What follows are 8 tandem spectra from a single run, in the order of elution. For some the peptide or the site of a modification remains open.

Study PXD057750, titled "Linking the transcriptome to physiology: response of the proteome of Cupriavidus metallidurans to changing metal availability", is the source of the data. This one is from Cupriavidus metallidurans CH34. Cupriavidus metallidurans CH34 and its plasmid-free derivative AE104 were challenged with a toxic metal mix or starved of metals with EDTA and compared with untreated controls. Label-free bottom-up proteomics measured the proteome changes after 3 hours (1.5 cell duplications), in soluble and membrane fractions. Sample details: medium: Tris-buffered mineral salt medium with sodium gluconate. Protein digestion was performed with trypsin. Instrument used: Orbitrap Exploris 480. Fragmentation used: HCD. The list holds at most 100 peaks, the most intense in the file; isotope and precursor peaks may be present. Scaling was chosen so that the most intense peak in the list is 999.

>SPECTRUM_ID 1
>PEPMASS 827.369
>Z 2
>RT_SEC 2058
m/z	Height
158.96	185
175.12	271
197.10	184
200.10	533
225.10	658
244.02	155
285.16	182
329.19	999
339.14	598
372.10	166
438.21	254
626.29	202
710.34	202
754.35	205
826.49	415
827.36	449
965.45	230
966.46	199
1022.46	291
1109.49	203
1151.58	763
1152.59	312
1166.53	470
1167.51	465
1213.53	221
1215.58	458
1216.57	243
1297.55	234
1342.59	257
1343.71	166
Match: LGN(deam)AMGSGPNQSNYSR [70%] or LGNAMGSGPNQSNYSR via the M+1 peak [20%]
The extra dalton could be deamidation or an isotope peak.
Peak annotations (first sequence): 175.12 = y1, 626.29 = y5, 754.35 = y6, 965.45 = y8, 1022.46 = y9, 1109.49 = y10, 1166.53 = y11, 1297.55 = y12, 966.46 = y8 iso1

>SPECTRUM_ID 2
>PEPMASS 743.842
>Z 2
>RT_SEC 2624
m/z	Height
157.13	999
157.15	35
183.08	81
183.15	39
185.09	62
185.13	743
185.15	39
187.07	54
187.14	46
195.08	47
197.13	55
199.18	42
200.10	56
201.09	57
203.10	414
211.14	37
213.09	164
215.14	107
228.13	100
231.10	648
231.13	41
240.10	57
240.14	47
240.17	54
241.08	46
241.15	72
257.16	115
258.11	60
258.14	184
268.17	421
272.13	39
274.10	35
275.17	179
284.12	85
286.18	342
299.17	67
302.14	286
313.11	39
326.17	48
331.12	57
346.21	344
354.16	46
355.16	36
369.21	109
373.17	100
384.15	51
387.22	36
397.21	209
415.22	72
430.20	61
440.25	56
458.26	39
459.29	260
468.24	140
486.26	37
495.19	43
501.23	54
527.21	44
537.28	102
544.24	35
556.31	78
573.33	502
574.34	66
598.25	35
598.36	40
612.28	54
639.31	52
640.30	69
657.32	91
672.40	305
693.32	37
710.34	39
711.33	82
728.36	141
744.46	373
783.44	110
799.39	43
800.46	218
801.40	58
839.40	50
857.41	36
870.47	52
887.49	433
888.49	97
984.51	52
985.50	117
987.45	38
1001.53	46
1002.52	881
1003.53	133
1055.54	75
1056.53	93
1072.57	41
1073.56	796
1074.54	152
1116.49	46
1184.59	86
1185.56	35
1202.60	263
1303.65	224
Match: no peptide assigned

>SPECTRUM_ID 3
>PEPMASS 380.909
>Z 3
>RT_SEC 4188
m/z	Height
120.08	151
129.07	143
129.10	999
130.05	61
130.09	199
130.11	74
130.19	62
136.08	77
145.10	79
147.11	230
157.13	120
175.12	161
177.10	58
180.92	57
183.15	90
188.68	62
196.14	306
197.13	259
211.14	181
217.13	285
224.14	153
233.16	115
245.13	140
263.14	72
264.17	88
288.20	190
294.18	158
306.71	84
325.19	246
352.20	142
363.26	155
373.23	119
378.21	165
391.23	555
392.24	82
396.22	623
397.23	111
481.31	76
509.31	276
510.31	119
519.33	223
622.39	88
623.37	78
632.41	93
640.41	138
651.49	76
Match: QIT(-h2o)AIIKPFK [80%] or anything else [20%]
Peak annotations: 147.11 = y1, 294.18 = y2, 391.23 = y3, 519.33 = y4, 632.41 = y5, 325.19 = b3, 396.22 = b4, 509.31 = b5, 622.39 = b6, 129.10 = y1-H2O, 130.09 = y1-NH3, 373.23 = y3-H2O, 224.14 = b2-H2O, 378.21 = b4-H2O, 481.31 = a5, 197.13 = IT(-h2o) internal, 217.13 = PF-CO internal, 245.13 = PF internal, 120.08 = F immonium, 130.11 = y1-H2O iso1, 392.24 = y3 iso1, 397.23 = b4 iso1

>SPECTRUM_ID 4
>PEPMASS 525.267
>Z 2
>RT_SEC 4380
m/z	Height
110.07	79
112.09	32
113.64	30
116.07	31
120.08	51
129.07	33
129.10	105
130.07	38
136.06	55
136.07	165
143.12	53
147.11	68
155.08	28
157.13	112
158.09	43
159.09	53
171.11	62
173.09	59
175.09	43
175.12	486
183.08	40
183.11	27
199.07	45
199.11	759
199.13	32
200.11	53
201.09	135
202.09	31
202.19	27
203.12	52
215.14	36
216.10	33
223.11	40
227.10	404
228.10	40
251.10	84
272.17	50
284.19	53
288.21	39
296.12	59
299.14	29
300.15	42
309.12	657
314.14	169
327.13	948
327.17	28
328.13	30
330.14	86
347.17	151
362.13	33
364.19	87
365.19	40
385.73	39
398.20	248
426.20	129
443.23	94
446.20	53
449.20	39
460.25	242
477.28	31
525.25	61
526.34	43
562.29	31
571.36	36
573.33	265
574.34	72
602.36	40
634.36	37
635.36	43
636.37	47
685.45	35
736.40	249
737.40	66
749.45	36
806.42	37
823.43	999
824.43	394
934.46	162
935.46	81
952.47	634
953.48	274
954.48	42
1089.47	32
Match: PESYLLGDR [99%]
Backbone bonds with an ion: 7 of 8; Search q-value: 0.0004
Peak annotations: 175.12 = y1, 347.17 = y3, 460.25 = y4, 573.33 = y5, 736.40 = y6, 823.43 = y7, 952.47 = y8, 227.10 = b2, 314.14 = b3, 158.09 = y1-NH3, 330.14 = y3-NH3, 443.23 = y4-NH3, 934.46 = y8-H2O, 296.12 = b3-H2O, 199.11 = a2, 143.12 = LG-CO internal, 171.11 = LG internal, 223.11 = SY-CO internal, 251.10 = SY internal, 284.19 = LLG internal, 364.19 = SYL internal, 112.09 = R-NH3 immonium, 136.07 = Y immonium, 200.11 = a2 iso1, 228.10 = b2 iso1, 365.19 = SYL internal iso1, 574.34 = y5 iso1, 737.40 = y6 iso1, 824.43 = y7 iso1, 935.46 = y8-H2O iso1, 953.48 = y8 iso1, 954.48 = y8 iso2

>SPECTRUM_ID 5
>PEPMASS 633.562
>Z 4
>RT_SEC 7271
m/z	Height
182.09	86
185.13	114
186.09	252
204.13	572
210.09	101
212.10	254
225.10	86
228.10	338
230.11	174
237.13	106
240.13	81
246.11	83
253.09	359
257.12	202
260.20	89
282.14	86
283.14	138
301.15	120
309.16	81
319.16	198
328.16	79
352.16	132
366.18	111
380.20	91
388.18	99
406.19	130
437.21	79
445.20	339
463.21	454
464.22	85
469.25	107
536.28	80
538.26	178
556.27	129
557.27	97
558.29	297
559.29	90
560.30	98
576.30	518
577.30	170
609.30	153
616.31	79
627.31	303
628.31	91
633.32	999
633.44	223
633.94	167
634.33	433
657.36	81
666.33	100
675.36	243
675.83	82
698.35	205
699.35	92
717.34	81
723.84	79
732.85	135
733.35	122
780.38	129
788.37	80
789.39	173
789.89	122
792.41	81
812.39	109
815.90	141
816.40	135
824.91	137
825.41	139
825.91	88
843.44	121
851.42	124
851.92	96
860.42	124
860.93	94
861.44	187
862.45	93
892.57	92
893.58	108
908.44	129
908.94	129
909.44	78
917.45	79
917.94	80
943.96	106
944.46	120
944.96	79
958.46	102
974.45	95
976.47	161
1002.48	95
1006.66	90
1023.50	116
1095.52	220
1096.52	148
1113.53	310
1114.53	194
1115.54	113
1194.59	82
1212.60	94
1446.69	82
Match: GLSSAASAANAAIDHVHDWVLGSN(-nh3)GK [75%] or anything else [25%]
Peak annotations: 204.13 = y2, 301.15 = y3, 388.18 = y4, 445.20 = y5, 558.29 = y6, 657.36 = y7, 843.44 = y8, 958.46 = y9, 1095.52 = y10, 1194.59 = y11, 666.33 = y12++, 1446.69 = y13, 723.84 = y13++, 780.38 = y14++, 815.90 = y15++, 851.42 = y16++, 908.44 = y17++, 943.96 = y18++, 283.14 = y3-H2O, 240.13 = b3-H2O, 556.27 = b7-H2O, 627.31 = b8-H2O, 698.35 = b9-H2O, 812.39 = b10-H2O, 212.10 = SAA-H2O internal, 228.10 = SSA-H2O internal, 230.11 = SAA internal, 246.11 = SSA internal, 257.12 = AAN internal, 328.16 = AANA internal, 366.18 = IDH internal, 437.21 = AIDH internal, 559.29 = y6 iso1, 628.31 = b8-H2O iso1, 699.35 = b9-H2O iso1, 816.40 = y15++ iso1, 851.92 = y16++ iso1, 908.94 = y17++ iso1, 909.44 = y17++ iso2, 944.46 = y18++ iso1, 944.96 = y18++ iso2, 1096.52 = y10 iso1

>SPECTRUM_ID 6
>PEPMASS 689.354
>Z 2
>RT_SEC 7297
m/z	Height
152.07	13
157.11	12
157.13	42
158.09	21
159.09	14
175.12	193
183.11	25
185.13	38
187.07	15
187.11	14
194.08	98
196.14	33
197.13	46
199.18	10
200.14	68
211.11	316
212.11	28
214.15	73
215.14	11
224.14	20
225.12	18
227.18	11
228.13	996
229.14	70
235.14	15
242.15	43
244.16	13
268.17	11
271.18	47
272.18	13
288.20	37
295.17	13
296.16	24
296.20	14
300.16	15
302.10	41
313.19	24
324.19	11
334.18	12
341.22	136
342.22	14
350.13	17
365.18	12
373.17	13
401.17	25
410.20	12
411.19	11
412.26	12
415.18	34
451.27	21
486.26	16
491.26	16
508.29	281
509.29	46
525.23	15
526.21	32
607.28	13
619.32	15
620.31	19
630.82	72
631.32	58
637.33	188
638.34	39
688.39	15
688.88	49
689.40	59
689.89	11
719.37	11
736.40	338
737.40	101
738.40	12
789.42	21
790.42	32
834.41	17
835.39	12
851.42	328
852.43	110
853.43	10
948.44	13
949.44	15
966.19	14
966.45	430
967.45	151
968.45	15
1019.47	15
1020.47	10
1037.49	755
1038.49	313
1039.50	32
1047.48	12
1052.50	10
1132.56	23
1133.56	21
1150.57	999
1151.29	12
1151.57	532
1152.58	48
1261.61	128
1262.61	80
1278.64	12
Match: VQLADDVEGYLR [99%]
Backbone bonds with an ion: 10 of 11; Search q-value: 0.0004
Peak annotations: 175.12 = y1, 288.20 = y2, 451.27 = y3, 508.29 = y4, 637.33 = y5, 736.40 = y6, 851.42 = y7, 966.45 = y8, 1037.49 = y9, 1150.57 = y10, 228.13 = b2, 341.22 = b3, 412.26 = b4, 157.11 = y1-H2O, 158.09 = y1-NH3, 271.18 = y2-NH3, 491.26 = y4-NH3, 619.32 = y5-H2O, 620.31 = y5-NH3, 719.37 = y6-NH3, 834.41 = y7-NH3, 948.44 = y8-H2O, 1019.47 = y9-H2O, 1020.47 = y9-NH3, 1132.56 = y10-H2O, 1261.61 = y11-NH3, 630.82 = y11-H2O++, 211.11 = b2-NH3, 324.19 = b3-NH3, 200.14 = a2, 157.13 = LA-CO internal, 185.13 = LA internal, 187.07 = AD internal, 214.15 = QL-CO internal, 242.15 = QL internal, 300.16 = LAD internal, 302.10 = ADD internal, 313.19 = QLA internal, 334.18 = GYL internal, 350.13 = EGY internal, 401.17 = ADDV internal, 415.18 = LADD internal, 212.11 = b2-NH3 iso1, 229.14 = b2 iso1, 272.18 = y2-NH3 iso1, 342.22 = b3 iso1, 509.29 = y4 iso1, 631.32 = y11-H2O++ iso1, 638.34 = y5 iso1, 737.40 = y6 iso1, 738.40 = y6 iso2, 852.43 = y7 iso1, 853.43 = y7 iso2, 949.44 = y8-H2O iso1, 967.45 = y8 iso1, 1038.49 = y9 iso1, 1039.50 = y9 iso2, 1133.56 = y10-H2O iso1, 1151.57 = y10 iso1, 1152.58 = y10 iso2, 1262.61 = y11-NH3 iso1

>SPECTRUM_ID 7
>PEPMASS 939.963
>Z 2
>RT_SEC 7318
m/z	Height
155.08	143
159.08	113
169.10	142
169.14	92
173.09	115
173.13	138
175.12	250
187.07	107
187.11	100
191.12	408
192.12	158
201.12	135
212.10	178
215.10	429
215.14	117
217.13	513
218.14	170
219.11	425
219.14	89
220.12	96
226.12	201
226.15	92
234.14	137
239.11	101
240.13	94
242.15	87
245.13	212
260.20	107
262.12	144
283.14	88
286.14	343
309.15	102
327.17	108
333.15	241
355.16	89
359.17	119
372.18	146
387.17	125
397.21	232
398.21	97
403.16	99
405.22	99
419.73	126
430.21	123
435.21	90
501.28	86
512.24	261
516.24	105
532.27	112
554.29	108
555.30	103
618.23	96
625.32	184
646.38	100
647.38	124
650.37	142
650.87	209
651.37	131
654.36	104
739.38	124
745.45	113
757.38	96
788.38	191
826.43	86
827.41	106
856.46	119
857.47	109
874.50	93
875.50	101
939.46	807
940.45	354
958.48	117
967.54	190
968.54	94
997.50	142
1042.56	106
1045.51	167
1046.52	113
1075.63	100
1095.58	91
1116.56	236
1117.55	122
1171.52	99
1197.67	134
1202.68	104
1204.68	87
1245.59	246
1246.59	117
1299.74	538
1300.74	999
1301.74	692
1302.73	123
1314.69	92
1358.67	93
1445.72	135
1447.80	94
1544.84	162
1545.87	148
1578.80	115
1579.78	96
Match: VDAFSLEASGLYLDYSK via the M+1 peak [99%]
Backbone bonds with an ion: 13 of 16; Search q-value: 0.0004
Peak annotations: 234.14 = y2, 397.21 = y3, 512.24 = y4, 625.32 = y5, 788.38 = y6, 958.48 = y8, 1045.51 = y9, 1116.56 = y10, 1245.59 = y11, 1358.67 = y12, 1445.72 = y13, 215.10 = b2, 286.14 = b3, 187.11 = a2, 939.46 = precursor++, 398.21 = y3 iso1, 1046.52 = y9 iso1, 1246.59 = y11 iso1

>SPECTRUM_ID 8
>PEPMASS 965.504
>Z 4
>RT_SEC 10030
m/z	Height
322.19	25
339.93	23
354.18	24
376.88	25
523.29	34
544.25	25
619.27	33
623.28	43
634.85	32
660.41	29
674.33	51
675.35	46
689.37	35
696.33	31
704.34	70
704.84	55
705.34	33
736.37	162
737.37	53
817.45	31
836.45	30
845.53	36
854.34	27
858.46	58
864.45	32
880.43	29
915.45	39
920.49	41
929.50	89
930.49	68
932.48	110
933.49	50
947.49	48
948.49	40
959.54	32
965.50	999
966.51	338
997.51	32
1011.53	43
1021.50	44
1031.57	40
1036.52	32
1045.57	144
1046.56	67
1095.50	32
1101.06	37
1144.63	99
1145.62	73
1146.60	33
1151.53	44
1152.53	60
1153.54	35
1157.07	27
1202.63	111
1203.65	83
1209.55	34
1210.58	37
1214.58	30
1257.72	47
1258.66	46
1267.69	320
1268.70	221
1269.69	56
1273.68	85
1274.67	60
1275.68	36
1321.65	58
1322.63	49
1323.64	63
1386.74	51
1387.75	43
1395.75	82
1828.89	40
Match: LDGAEHLPVLVLSNSLGTTLDMWQPQIAALSQHFR via the M+1 peak [45%] or LDGAEHLPVLVLSN(deam)SLGTTLDMWQPQIAALSQHFR [35%] or LDGAEHLPVLVLSNSLGTTLDMWQ(deam)PQIAALSQHFR [5%]
The extra dalton could be deamidation or an isotope peak.
Peak annotations (first sequence): 322.19 = y2, 674.33 = y5, 858.46 = y7, 929.50 = y8, 1267.69 = y11, 1395.75 = y12, 1021.50 = y17++, 1157.07 = y20++, 623.28 = b6, 736.37 = b7, 932.48 = b9, 1045.57 = b10, 523.29 = b10++, 1144.63 = b11, 1257.72 = b12, 689.37 = y12-H2O++, 737.37 = b7 iso1, 933.49 = b9 iso1, 1268.70 = y11 iso1, 1269.69 = y11 iso2